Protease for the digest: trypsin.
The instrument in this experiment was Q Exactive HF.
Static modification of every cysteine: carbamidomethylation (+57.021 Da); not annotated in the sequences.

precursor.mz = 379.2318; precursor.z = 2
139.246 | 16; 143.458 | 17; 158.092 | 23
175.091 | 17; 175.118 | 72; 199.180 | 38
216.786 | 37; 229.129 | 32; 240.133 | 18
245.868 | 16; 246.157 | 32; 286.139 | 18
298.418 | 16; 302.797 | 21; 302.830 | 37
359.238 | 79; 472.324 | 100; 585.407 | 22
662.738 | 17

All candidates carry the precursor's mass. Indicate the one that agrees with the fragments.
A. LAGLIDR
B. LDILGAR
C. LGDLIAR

LGDLIAR, choice C. b and y ions matched in the spectrum: 1 for A, 2 for B and 5 for C.

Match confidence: firm
Annotated peaks: 175.118 [y1], 246.157 [y2], 359.238 [y3], 472.324 [y4], 286.139 [b3], 158.092 [y1-NH3], 229.129 [y2-NH3]